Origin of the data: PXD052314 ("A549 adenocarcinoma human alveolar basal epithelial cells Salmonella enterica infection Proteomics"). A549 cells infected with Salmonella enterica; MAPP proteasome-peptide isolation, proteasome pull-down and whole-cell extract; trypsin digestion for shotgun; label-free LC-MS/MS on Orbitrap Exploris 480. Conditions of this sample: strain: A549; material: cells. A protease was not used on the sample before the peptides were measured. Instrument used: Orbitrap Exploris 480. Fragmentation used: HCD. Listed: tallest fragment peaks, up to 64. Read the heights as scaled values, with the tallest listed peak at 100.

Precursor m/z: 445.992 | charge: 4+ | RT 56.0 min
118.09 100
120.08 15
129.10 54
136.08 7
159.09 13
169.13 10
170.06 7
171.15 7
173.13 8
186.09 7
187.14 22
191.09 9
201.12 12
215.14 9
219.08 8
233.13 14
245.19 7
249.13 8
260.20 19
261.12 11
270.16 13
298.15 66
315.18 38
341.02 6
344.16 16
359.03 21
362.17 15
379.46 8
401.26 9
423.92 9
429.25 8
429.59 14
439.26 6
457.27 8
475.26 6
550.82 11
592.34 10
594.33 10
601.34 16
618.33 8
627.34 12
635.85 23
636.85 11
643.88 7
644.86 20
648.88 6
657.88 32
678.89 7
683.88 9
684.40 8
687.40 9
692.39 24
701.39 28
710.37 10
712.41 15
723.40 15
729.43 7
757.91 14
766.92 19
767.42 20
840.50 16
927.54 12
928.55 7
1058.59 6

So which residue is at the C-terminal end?
V (valine).

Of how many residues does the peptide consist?
Residue count: 15.

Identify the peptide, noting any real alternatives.
1. KEGRQIKPYTLMSMV (99%)

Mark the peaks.
118.09	y1
249.13	y2
712.41	b6
840.50	b7
550.82	b9^2+
601.34	b10^2+
657.88	b11^2+
723.40	b12^2+
766.92	b13^2+
592.34	b10-H2O^2+
648.88	b11-H2O^2+
757.91	b13-H2O^2+
344.16	int(PYT-H2O)
362.17	int(PYT)
136.08	Imm-Y
767.42	b13^2+ M+1

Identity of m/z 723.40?
Assignment for m/z 723.40: b12^2+, i.e. the first 12 residues (KEGRQIKPYTLM), charge 2+.

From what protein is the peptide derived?
Proteasome subunit beta type-3 (PSMB3, P49720, Homo sapiens), residues 77 to 91.

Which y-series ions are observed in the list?
y1 and y2.

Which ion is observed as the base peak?
m/z 118.09 is identified as y1, representing the last residue (V), charge 1+.